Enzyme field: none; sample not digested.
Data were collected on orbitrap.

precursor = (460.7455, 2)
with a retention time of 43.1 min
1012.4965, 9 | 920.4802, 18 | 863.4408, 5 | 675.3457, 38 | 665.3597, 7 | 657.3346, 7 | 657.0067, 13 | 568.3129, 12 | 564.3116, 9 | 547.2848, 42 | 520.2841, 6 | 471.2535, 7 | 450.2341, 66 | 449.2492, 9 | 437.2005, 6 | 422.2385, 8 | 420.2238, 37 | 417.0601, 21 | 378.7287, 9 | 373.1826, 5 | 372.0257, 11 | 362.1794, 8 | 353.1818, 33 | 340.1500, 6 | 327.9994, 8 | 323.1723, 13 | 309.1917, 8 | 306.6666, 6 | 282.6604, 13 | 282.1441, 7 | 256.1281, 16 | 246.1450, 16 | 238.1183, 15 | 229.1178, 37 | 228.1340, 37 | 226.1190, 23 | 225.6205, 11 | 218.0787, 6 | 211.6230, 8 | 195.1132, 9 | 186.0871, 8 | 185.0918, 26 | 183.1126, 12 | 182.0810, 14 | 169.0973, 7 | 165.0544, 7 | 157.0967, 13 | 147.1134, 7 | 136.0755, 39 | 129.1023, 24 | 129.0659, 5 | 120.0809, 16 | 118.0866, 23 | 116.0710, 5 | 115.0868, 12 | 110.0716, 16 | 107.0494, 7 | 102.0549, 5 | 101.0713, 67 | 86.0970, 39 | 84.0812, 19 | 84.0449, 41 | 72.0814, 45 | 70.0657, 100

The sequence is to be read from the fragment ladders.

Precursor m/z 460.7455 at 2+ works out to 919.476 Da neutral mass.

The y series is read from the C-terminus and starts from water plus a proton (19.018):
y1 118.0866: +99.0688 = V
y2 246.1450: +128.0584 = Q
y4 471.2535: +225.1085 = possibly P + Q
y5 568.3129: +97.0594 = P
y6 665.3597: +97.0468 = P
MH+ minus the last y ion: 255.12 = unidentified residues

The b-ion series, read from the N-terminus, with a start of 1.007 (one proton):
b2 185.0918: +184.0845 = possibly P + S
b3 256.1281: +71.0363 = A
b4 353.1818: +97.0537 = P
b5 450.2341: +97.0523 = P
b6 547.2848: +97.0507 = P
b7 675.3457: +128.0609 = Q
The gap from the last b ion to the whole peptide (MH+, less water) is 227.13, which corresponds to possibly A + R, or L/I + N, or Q + V

Result: [184.0845 Da]APPPQQV, incomplete where a mass is shown.

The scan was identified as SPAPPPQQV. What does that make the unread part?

- SP: calculated 184.085, observed 184.0845
Whole peptide: calculated 919.476 Da, measured 919.476.

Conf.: very high
Marked peaks: y1 +V at 118.0866, y2 +Q at 246.1450, y4 +PQ at 471.2535, y5 +P at 568.3129, y6 +P at 665.3597, b2 +SP at 185.0918, b3 +A at 256.1281, b4 +P at 353.1818, b5 +P at 450.2341, b6 +P at 547.2848, b7 +Q at 675.3457, y2-NH3 at 229.1178, b3-H2O at 238.1183, b7-H2O at 657.3346, a2 at 157.0967, a3 at 228.1340, a5 at 422.2385, prec at 920.4802, internal PA at 169.0973, internal PP at 195.1132, internal PQ at 226.1190, internal PPQ at 323.1723, internal PPPQ at 420.2238, P immonium at 70.0657, V immonium at 72.0814, Q-NH3 immonium at 84.0449, Q immonium at 101.0713